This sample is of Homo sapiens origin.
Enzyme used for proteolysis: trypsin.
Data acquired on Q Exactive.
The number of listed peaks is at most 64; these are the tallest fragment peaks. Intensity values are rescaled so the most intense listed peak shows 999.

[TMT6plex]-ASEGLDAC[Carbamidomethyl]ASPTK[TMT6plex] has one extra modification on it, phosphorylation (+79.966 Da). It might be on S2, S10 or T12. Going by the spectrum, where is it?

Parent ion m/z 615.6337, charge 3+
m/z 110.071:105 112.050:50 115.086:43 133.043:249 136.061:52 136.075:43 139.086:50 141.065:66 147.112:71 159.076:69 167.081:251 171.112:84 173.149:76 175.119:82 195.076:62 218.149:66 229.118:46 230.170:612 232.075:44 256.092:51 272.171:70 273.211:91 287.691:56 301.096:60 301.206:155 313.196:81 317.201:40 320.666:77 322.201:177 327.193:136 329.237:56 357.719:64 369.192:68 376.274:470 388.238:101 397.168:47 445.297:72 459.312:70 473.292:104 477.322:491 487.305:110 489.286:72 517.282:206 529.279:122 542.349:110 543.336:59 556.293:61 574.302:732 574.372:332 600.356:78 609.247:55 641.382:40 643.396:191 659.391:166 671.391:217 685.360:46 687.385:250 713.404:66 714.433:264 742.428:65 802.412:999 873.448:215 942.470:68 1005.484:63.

The ions y3 2+ at 287.691, y2 at 477.322 and y3 at 574.372 fit S10 and not T12. Modification at S10 explains b4 at 574.302, b5 at 687.385 and b6 at 802.412; modification at S2 does not. The answer is S10, corresponding to [TMT6plex]-ASEGLDAC[Carbamidomethyl]AS[Phospho]PTK[TMT6plex].

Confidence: very strong, 99%
Matched peaks: b6 = 802.41 | b4 = 574.30 | tag ion = 230.17 | y2 = 477.32 | y1 = 376.27 | y3 = 574.37 | y5-H3PO4 = 714.43 | b5 = 687.39 | immonium C(cam) = 133.04 | b7 = 873.45 | b3 = 517.28 | y4-H3PO4 = 643.40 | y4-H3PO4 2+ = 322.20 | a5 = 659.39 | b1 = 301.21 | b2 = 388.24 | a1 = 273.21 | internal GL = 171.11 | a3 = 489.29 | y2-H2O = 459.31 | y5-H3PO4 2+ = 357.72 | b4-H2O = 556.29 | y3 2+ = 287.69 | internal LD = 229.12 | internal AC[Carbamidomethyl] = 232.08